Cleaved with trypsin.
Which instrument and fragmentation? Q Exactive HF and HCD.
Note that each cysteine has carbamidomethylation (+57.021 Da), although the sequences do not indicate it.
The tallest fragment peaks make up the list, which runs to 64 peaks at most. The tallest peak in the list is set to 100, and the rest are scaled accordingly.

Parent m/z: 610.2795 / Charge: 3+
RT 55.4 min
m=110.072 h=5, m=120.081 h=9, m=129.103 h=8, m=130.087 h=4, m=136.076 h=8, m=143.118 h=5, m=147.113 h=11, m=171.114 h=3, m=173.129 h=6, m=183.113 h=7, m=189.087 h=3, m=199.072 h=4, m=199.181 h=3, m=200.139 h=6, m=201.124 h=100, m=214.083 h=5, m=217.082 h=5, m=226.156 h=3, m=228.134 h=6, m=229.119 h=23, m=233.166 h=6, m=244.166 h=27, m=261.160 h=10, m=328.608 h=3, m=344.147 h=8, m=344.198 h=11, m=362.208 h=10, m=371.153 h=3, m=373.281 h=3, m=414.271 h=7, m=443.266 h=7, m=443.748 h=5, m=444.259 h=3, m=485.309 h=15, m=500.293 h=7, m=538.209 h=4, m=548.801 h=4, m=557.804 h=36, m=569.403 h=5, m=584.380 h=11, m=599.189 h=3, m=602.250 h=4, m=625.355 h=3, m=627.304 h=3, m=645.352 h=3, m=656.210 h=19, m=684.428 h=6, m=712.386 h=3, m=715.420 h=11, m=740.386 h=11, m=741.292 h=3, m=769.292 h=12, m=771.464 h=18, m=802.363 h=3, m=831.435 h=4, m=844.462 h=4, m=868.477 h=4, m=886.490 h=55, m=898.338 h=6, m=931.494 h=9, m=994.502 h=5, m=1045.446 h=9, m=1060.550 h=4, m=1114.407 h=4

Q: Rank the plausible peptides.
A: GHDECGIESEMVAGLPK [very strong, 99%]

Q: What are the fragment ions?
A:
y1: 147.113
y2: 244.166
y4: 414.271
y5: 485.309
y6: 584.380
y7: 715.420
y8: 844.462
y9: 931.494
b5: 599.189
b6: 656.210
b6^2: 328.608
b7: 769.292
b8: 898.338
b10: 1114.407
y1-H2O: 129.103
y1-NH3: 130.087
y2-H2O: 226.156
int(VAG): 228.134
imm. H: 110.072

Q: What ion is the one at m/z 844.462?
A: At m/z 844.462 the ion is y8, which denotes the last 8 residues (EMVAGLPK), charge 1+.

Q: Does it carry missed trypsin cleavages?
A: No missed cleavages.

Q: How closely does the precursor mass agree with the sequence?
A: Calculation gives m/z 610.2783, hence an error of +1.9 ppm.